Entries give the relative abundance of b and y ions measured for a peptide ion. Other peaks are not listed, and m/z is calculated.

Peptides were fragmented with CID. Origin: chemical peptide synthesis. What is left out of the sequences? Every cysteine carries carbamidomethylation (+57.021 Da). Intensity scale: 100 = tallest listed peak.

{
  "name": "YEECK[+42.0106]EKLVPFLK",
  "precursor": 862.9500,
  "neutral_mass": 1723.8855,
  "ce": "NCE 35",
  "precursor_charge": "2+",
  "ions": [[260.197,4,"y2"],[293.113,2,"b2"],[407.265,3,"y3"],[422.156,2,"b3"],[504.318,76,"y4"],[505.218,11,"b7++"],[572.360,1,"y9++"],[603.386,11,"y5"],[611.295,1,"b9++"],[652.376,13,"y10++"],[659.821,1,"b10++"],[716.471,28,"y6"],[716.897,10,"y11++"],[733.355,3,"b11++"],[752.292,3,"b5"],[781.418,4,"y12++"],[789.897,4,"b12++"],[844.565,18,"y7"],[881.335,7,"b6"],[973.608,9,"y8"],[1009.430,4,"b7"],[1122.514,17,"b8"],[1143.714,6,"y9"],[1221.582,100,"b9"],[1303.744,3,"y10"],[1318.635,2,"b10"],[1432.787,3,"y11"],[1465.703,6,"b11"],[1578.787,6,"b12"]]
}

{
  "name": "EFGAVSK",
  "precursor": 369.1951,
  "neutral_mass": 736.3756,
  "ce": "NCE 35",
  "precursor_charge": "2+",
  "ions": [[147.113,4,"y1"],[231.140,6,"y5++"],[234.145,86,"y2"],[333.213,100,"y3"],[334.140,14,"b3"],[404.250,4,"y4"],[461.272,22,"y5"]]
}

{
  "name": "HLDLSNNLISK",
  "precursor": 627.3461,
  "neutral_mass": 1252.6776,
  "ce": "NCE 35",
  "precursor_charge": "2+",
  "ions": [[234.145,9,"y2"],[251.150,30,"b2"],[347.229,7,"y3"],[366.177,8,"b3"],[397.693,3,"b7++"],[444.761,2,"y8++"],[454.235,3,"b8++"],[460.313,2,"y4"],[479.261,9,"b4"],[554.293,2,"b10++"],[558.817,2,"y10++"],[566.293,2,"b5"],[574.356,4,"y5"],[680.336,2,"b6"],[688.399,4,"y6"],[775.431,18,"y7"],[794.379,8,"b7"],[888.515,23,"y8"],[907.463,18,"b8"],[1003.542,100,"y9"],[1020.547,29,"b9"],[1107.579,5,"b10"],[1116.626,21,"y10"]]
}

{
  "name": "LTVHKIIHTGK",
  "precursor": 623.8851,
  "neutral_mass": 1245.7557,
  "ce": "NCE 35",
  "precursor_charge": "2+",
  "ions": [[204.134,6,"y2"],[305.182,31,"y3"],[314.207,19,"b3"],[442.241,100,"y4"],[451.266,38,"b4"],[467.285,100,"y8++"],[471.798,12,"b8++"],[516.819,56,"y9++"],[522.322,31,"b9++"],[550.832,62,"b10++"],[555.325,50,"y5"],[567.343,44,"y10++"],[579.361,75,"b5"],[668.409,94,"y6"],[692.445,38,"b6"],[796.504,100,"y7"],[805.529,56,"b7"],[933.563,56,"y8"],[942.588,62,"b8"],[1032.631,12,"y9"],[1043.636,19,"b9"],[1100.657,19,"b10"]]
}

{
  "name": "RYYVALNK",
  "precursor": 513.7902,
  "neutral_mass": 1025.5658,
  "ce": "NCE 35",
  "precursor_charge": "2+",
  "ions": [[147.113,3,"y1"],[261.156,22,"y2"],[320.172,1,"b2"],[327.174,2,"b5++"],[374.240,10,"y3"],[383.716,1,"b6++"],[440.737,2,"b7++"],[445.277,8,"y4"],[483.235,28,"b3"],[544.345,1,"y5"],[582.303,24,"b4"],[653.341,52,"b5"],[707.409,2,"y6"],[766.425,100,"b6"],[870.472,5,"y7"],[880.468,52,"b7"]]
}

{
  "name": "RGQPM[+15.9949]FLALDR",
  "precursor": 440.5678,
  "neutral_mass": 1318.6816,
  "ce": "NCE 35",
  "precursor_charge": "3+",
  "ions": [[171.598,1,"b3++"],[175.119,4,"y1"],[202.119,1,"y3++"],[214.130,2,"b2"],[220.124,7,"b4++"],[237.637,5,"y4++"],[290.146,10,"y2"],[293.642,45,"b5++"],[342.188,18,"b3"],[367.713,60,"y6++"],[403.230,38,"y3"],[423.718,90,"b7++"],[459.237,32,"b8++"],[474.267,100,"y4"],[489.758,19,"y8++"],[515.779,10,"b9++"],[553.787,19,"y9++"],[573.292,6,"b10++"],[582.298,10,"y10++"],[586.277,23,"b5"],[587.351,35,"y5"],[733.345,29,"b6"],[734.420,32,"y6"],[846.429,3,"b7"],[917.466,2,"b8"]]
}

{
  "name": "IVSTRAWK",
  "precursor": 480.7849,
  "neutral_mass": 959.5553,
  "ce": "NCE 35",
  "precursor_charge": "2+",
  "ions": [[147.113,2,"y1"],[213.160,16,"b2"],[279.174,5,"b5++"],[374.709,21,"y6++"],[404.229,9,"y3"],[407.732,5,"b7++"],[424.243,23,"y7++"],[557.341,9,"b5"],[628.378,5,"b6"],[661.378,5,"y5"],[748.410,100,"y6"],[814.457,21,"b7"],[847.478,7,"y7"]]
}

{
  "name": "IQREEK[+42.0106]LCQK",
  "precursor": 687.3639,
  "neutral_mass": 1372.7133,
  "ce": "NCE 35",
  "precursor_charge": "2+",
  "ions": [[242.150,4,"b2"],[275.171,8,"y2"],[398.251,7,"b3"],[413.725,5,"b6++"],[435.202,37,"y3"],[470.267,5,"b7++"],[488.742,1,"y7++"],[527.294,10,"b4"],[548.286,23,"y4"],[550.282,6,"b8++"],[566.793,8,"y8++"],[614.311,5,"b9++"],[630.822,10,"y9++"],[656.336,36,"b5"],[718.392,28,"y5"],[826.442,50,"b6"],[847.434,9,"y6"],[939.526,100,"b7"],[976.477,10,"y7"],[1099.556,45,"b8"],[1132.578,6,"y8"],[1227.615,36,"b9"]]
}

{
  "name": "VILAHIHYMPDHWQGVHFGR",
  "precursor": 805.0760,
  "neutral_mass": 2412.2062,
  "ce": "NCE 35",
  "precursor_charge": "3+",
  "ions": [[324.216,3,"b6++"],[326.244,5,"b3"],[379.209,7,"y3"],[392.745,2,"b7++"],[397.281,4,"b4"],[474.277,3,"b8++"],[493.751,9,"y8++"],[516.268,19,"y4"],[534.340,18,"b5"],[539.797,1,"b9++"],[562.281,49,"y9++"],[615.336,5,"y5"],[619.794,6,"y10++"],[645.837,5,"b11++"],[647.424,31,"b6"],[668.321,51,"y11++"],[672.358,35,"y6"],[714.366,22,"b12++"],[733.841,46,"y12++"],[784.483,28,"b7"],[800.416,2,"y7"],[807.406,1,"b13++"],[815.373,16,"y13++"],[871.435,20,"b14++"],[883.902,100,"y14++"],[899.946,9,"b15++"],[940.444,57,"y15++"],[947.546,14,"b8"],[949.480,15,"b16++"],[986.495,32,"y8"],[1008.974,58,"y16++"],[1018.010,8,"b17++"],[1044.492,31,"y17++"],[1078.587,33,"b9"],[1091.544,7,"b18++"],[1101.034,57,"y18++"],[1120.055,4,"b19++"],[1123.554,13,"y9"],[1238.581,2,"y10"],[1290.666,19,"b11"],[1335.634,15,"y11"],[1427.725,4,"b12"],[1466.675,3,"y12"],[1629.738,2,"y13"]]
}

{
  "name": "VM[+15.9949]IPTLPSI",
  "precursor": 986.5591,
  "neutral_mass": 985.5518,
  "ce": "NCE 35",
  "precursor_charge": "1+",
  "ions": [[316.187,3,"y3"],[360.195,3,"b3"],[558.296,14,"b5"],[627.371,27,"y6"],[671.380,100,"b6"],[740.455,9,"y7"],[768.432,2,"b7"],[855.464,5,"b8"]]
}

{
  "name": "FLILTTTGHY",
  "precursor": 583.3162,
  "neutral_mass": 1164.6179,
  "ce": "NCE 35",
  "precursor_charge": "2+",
  "ions": [[182.081,9,"y1"],[261.160,65,"b2"],[319.140,5,"y2"],[340.156,3,"y6++"],[374.244,51,"b3"],[376.162,17,"y3"],[453.240,12,"y8++"],[477.209,20,"y4"],[487.328,29,"b4"],[492.779,32,"b9++"],[509.782,4,"y9++"],[578.257,5,"y5"],[588.376,2,"b5"],[679.305,86,"y6"],[689.423,7,"b6"],[790.471,4,"b7"],[792.389,85,"y7"],[847.492,1,"b8"],[905.473,100,"y8"],[984.551,17,"b9"],[1018.557,3,"y9"]]
}

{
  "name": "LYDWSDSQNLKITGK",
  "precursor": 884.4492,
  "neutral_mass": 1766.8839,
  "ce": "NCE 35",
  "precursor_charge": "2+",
  "ions": [[277.155,3,"b2"],[305.182,24,"y3"],[392.182,20,"b3"],[418.266,25,"y4"],[494.793,3,"y9++"],[546.361,23,"y5"],[552.306,4,"y10++"],[578.261,10,"b4"],[595.822,7,"y11++"],[659.445,10,"y6"],[665.293,8,"b5"],[675.820,1,"b11++"],[688.862,100,"y12++"],[732.362,2,"b12++"],[746.376,66,"y13++"],[773.488,28,"y7"],[780.320,22,"b6"],[782.886,5,"b13++"],[811.396,3,"b14++"],[827.907,31,"y14++"],[867.352,30,"b7"],[901.547,11,"y8"],[988.579,85,"y9"],[995.411,6,"b8"],[1103.605,42,"y10"],[1109.453,8,"b9"],[1190.638,78,"y11"],[1222.537,25,"b10"],[1350.632,13,"b11"],[1376.717,13,"y12"],[1463.717,49,"b12"],[1491.744,16,"y13"],[1564.764,18,"b13"],[1621.786,6,"b14"]]
}

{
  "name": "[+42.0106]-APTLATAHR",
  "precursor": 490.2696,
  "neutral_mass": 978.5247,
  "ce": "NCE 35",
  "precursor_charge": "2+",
  "ions": [[175.119,2,"y1"],[312.155,7,"b3"],[383.215,7,"y3"],[425.239,21,"b4"],[433.746,100,"y8++"],[484.263,7,"y4"],[496.277,1,"b5"],[555.300,22,"y5"],[668.361,8,"b7"],[769.432,3,"y7"],[805.420,2,"b8"]]
}